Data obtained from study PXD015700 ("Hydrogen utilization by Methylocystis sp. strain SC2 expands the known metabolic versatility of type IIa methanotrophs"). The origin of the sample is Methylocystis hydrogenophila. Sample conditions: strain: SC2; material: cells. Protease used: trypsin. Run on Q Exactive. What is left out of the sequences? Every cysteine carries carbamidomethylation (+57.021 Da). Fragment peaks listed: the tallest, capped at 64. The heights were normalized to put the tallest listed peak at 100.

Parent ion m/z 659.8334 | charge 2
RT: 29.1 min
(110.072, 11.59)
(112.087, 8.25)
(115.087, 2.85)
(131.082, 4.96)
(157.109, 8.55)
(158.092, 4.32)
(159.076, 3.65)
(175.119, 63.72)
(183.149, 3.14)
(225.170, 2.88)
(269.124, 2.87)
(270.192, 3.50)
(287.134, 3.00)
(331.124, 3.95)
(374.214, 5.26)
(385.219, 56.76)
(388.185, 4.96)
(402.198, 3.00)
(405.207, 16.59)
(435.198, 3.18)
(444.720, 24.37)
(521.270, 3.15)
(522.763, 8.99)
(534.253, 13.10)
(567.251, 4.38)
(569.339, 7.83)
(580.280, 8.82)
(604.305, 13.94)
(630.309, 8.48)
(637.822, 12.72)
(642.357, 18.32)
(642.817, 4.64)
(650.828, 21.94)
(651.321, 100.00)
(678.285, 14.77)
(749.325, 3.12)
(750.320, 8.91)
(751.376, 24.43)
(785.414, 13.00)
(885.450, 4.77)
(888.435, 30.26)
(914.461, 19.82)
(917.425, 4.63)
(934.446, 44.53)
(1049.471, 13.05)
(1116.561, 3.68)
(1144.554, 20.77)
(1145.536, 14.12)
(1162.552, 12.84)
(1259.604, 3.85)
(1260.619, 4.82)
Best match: RLDAISEETER
Chance of being right: 99%
Explained intensity: 65%
Bonds covered: 7 of 10
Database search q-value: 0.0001
From protein: DNA gyrase subunit B (gyrB, A0ABX6EFU8)
Position in protein: 648-658
Neutral mass: 1317.652 Da
Order not shown by the fragments: A4-I5, S6-E7, T9-E10
Explained peaks: imm R-17 at 112.087, y1-18 at 157.109, y1-17 at 158.092, y1 at 175.119, b2 at 270.192, y2-17 at 287.134, b3 at 385.219, y3-17 at 388.185, y3 at 405.207, y4 at 534.253, b5 at 569.339, p-18(2+) at 650.828, p-17(2+) at 651.321, y6 at 750.320, b7 at 785.414, b8 at 914.461, y8-17 at 917.425, y8 at 934.446, y9 at 1049.471, b10 at 1144.554, y10-17 at 1145.536, y10 at 1162.552